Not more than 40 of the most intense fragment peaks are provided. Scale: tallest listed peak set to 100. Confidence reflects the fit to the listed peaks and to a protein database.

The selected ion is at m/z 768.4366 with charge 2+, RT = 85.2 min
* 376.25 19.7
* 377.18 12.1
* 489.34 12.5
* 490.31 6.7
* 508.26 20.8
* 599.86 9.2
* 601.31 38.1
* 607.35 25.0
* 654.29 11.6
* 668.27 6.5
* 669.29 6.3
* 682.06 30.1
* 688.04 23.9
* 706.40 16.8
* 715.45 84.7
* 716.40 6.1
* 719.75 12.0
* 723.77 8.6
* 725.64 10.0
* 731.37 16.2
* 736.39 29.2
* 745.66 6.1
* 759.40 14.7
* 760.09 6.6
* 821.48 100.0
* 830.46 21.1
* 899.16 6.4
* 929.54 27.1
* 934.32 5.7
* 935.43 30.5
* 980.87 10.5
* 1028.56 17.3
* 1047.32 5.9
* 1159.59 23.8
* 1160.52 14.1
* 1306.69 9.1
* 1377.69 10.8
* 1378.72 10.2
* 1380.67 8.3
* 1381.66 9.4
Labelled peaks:
- 376.25: y(1)
- 601.31: y(3)
- 715.45: y(4)
- 830.46: y(5)
- 929.54: y(6)
- 1028.56: y(7)
- 1159.59: y(8)
- 377.18: b(1)
- 508.26: b(2)
- 607.35: b(3)
- 706.40: b(4)
- 821.48: b(5)
- 935.43: b(6)
- 759.40: precursor-H2O++
- 716.40: y(4) M+1
Peptide call: (tmt)-FMVVDNPQK(tmt) (99%)
Mass error: +0.2 ppm
Matched intensity: 62%
Backbone bonds with an ion: 7 of 8
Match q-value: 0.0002
Protein match: Ras association domain-containing protein 5 (RASSF5, Q8WWW0)
Position in protein: 309-317
Taxon: Homo sapiens
Residues the ladder does not order: P7-Q8

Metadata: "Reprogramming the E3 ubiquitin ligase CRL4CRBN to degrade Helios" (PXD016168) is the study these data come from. The sample was taken from Homo sapiens. Sample conditions: run type: fraction series; strain: Jurkat; material: cells; health: T-cell acute lymphoblastic leukemia cell line; time: 4 hours; tmt channels: vehicle (DMSO) x3, ALV1 1 µM, ALV2 1 µM; fraction: 4. enzyme=trypsin. The instrument was Orbitrap Fusion Lumos, and the fragmentation method was CID. Fragment tolerance: 0.5 m/z.